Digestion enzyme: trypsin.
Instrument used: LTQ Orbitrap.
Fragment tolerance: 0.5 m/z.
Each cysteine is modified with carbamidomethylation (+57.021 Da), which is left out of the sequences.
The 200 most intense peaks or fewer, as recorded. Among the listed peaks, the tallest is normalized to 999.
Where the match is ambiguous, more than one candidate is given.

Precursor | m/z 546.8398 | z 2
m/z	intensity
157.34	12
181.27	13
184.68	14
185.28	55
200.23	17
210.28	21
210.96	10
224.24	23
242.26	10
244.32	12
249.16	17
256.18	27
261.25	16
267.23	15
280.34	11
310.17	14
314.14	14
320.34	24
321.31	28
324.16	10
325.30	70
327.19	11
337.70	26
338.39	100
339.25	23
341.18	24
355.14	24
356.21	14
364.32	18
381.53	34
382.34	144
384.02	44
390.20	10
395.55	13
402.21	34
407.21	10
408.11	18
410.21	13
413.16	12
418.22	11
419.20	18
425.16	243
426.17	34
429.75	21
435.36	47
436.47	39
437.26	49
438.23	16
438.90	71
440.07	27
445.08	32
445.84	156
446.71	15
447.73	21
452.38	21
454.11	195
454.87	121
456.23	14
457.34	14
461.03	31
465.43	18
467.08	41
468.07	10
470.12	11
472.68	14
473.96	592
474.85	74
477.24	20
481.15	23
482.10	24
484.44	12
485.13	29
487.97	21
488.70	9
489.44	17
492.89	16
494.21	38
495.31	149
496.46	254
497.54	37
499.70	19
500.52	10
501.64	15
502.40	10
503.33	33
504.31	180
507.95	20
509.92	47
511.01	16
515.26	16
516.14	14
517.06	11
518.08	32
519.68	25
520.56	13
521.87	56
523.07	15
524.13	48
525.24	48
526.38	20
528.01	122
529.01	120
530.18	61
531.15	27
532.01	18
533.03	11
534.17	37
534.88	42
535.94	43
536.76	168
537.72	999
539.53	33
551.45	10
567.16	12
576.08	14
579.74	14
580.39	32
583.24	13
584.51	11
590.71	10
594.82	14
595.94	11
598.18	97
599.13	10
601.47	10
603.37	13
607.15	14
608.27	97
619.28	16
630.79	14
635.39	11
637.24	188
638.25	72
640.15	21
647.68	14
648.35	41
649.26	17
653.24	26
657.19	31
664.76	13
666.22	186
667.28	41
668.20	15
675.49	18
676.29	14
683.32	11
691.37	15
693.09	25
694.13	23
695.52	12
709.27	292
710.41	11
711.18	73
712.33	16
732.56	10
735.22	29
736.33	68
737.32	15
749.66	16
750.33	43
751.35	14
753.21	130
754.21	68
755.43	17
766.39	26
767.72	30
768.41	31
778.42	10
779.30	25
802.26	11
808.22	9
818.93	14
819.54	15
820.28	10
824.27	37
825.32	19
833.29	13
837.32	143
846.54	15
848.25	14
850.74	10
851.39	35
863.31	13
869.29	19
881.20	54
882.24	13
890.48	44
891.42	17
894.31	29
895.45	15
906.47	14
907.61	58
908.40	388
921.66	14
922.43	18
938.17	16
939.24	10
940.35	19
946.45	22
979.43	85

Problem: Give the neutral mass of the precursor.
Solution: 1091.665 Da, obtained as 2 × (m/z − 1.00728).

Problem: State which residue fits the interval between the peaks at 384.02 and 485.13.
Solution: They sit 101.11 apart, and that matches threonine (T) (residue mass 101.05).

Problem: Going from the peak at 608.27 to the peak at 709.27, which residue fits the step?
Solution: A gap of 101.00 fits threonine (T), residue mass 101.05.

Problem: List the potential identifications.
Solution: IAAQTLLGTAK[Label:13C(6)], high, 99%

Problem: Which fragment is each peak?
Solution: 384.02 b4, 445.84 y9-H2O^2, 467.08 b5-H2O, 477.24 y5-H2O, 485.13 b5, 495.31 y5, 537.72 parent-H2O^2, 598.18 b6, 599.13 b6 iso1, 608.27 y6, 709.27 y7, 710.41 y7 iso1, 750.33 b8-H2O, 751.35 b8-H2O iso1, 768.41 b8, 837.32 y8, 851.39 b9-H2O, 890.48 y9-H2O, 891.42 y9-H2O iso1, 908.40 y9, 979.43 y10

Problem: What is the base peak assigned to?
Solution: m/z: 537.72 | Ion: parent-H2O^2 | Description: the whole peptide after loss of water

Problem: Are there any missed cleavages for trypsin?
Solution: The peptide contains none.